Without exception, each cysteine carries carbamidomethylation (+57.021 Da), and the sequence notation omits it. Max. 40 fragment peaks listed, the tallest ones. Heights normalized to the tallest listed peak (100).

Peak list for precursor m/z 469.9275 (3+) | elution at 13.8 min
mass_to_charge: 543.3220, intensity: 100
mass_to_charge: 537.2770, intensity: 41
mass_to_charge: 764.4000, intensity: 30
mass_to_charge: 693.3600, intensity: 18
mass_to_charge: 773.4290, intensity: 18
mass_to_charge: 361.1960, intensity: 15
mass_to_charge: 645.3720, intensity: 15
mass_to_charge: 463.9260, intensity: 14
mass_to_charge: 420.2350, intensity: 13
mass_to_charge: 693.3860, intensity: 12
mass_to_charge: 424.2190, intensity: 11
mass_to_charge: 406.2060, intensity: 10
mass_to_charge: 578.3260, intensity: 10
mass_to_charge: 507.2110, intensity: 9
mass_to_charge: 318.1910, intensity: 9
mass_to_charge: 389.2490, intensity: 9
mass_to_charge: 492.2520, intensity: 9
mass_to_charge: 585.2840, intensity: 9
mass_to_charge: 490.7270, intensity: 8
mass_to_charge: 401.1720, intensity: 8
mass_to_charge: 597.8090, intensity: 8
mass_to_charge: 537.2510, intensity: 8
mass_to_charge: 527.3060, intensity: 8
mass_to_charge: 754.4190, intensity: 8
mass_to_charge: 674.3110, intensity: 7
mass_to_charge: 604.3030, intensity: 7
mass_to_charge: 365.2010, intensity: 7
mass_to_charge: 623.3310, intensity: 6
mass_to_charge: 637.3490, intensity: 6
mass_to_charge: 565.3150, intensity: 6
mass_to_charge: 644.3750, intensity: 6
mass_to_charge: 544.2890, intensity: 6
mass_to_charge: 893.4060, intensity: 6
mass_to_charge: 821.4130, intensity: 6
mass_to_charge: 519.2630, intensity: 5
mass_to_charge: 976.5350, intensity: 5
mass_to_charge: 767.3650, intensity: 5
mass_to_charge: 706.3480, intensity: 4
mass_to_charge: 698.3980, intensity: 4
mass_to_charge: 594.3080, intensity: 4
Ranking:
  SHVVNVGATPGLTR - 0.90
Modifications: none
Monoisotopic mass: 1406.7630 Da
Error: -1.7 ppm
Neutral mass: 1406.761 Da
Peak identities:
mass_to_charge: 543.3220, intensity: 100, id: y5
mass_to_charge: 537.2770, intensity: 41, id: b5
mass_to_charge: 764.4000, intensity: 30, id: b8
mass_to_charge: 693.3600, intensity: 18, id: b7
mass_to_charge: 773.4290, intensity: 18, id: n/a
mass_to_charge: 361.1960, intensity: 15, id: n/a
mass_to_charge: 645.3720, intensity: 15, id: n/a
mass_to_charge: 463.9260, intensity: 14, id: prec-H2O³⁺
mass_to_charge: 420.2350, intensity: 13, id: n/a
mass_to_charge: 693.3860, intensity: 12, id: n/a
mass_to_charge: 424.2190, intensity: 11, id: b9-H2O²⁺
mass_to_charge: 406.2060, intensity: 10, id: n/a
mass_to_charge: 578.3260, intensity: 10, id: n/a
mass_to_charge: 507.2110, intensity: 9, id: n/a
mass_to_charge: 318.1910, intensity: 9, id: n/a
mass_to_charge: 389.2490, intensity: 9, id: y3
mass_to_charge: 492.2520, intensity: 9, id: n/a
mass_to_charge: 585.2840, intensity: 9, id: n/a
mass_to_charge: 490.7270, intensity: 8, id: n/a
mass_to_charge: 401.1720, intensity: 8, id: n/a
mass_to_charge: 597.8090, intensity: 8, id: n/a
mass_to_charge: 537.2510, intensity: 8, id: n/a
mass_to_charge: 527.3060, intensity: 8, id: n/a
mass_to_charge: 754.4190, intensity: 8, id: y8-H2O
mass_to_charge: 674.3110, intensity: 7, id: n/a
mass_to_charge: 604.3030, intensity: 7, id: n/a
mass_to_charge: 365.2010, intensity: 7, id: n/a
mass_to_charge: 623.3310, intensity: 6, id: n/a
mass_to_charge: 637.3490, intensity: 6, id: n/a
mass_to_charge: 565.3150, intensity: 6, id: n/a
mass_to_charge: 644.3750, intensity: 6, id: y6
mass_to_charge: 544.2890, intensity: 6, id: n/a
mass_to_charge: 893.4060, intensity: 6, id: n/a
mass_to_charge: 821.4130, intensity: 6, id: n/a
mass_to_charge: 519.2630, intensity: 5, id: b5-H2O
mass_to_charge: 976.5350, intensity: 5, id: n/a
mass_to_charge: 767.3650, intensity: 5, id: n/a
mass_to_charge: 706.3480, intensity: 4, id: n/a
mass_to_charge: 698.3980, intensity: 4, id: n/a
mass_to_charge: 594.3080, intensity: 4, id: n/a

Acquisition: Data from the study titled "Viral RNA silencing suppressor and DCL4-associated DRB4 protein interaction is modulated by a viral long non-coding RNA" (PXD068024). Taxon: Nicotiana benthamiana. enzyme=trypsin.